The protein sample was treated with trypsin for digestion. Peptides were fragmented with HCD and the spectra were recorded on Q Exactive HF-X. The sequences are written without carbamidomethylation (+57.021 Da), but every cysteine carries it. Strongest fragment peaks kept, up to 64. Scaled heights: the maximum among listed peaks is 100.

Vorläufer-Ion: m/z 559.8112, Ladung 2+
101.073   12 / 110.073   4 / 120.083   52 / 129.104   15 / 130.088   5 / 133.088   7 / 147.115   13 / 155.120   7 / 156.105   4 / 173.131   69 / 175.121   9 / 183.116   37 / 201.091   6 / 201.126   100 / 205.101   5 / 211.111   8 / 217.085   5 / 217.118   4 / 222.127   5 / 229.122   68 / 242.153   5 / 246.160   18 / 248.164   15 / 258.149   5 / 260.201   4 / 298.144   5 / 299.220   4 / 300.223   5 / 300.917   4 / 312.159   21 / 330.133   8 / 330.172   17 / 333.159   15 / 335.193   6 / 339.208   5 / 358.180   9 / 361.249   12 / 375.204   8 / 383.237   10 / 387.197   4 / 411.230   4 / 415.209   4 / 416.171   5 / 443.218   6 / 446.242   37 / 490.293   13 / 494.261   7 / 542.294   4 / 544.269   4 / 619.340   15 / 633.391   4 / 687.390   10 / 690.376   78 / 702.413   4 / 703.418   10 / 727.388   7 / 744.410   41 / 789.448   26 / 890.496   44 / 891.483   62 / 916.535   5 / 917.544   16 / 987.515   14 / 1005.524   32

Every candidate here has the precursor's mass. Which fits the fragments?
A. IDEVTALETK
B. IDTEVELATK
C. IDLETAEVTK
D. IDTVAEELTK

It's D: IDTVAEELTK. How many b and y ions match? 6 for A, 7 for B, 5 for C and 11 for D.

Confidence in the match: 99%
Labelled peaks:
129.104	y1-H2O
130.088	y1-NH3
147.115	y1
201.091	int(AE)
201.126	a2
211.111	b2-H2O
217.085	int(DT)
229.122	b2
248.164	y2
312.159	b3-H2O
330.133	int(AEE)
330.172	b3
361.249	y3
411.230	b4-H2O
443.218	int(AEEL)
490.293	y4
494.261	y9-H2O²⁺
619.340	y5
690.376	y6
789.448	y7
890.496	y8
987.515	y9-H2O
1005.524	y9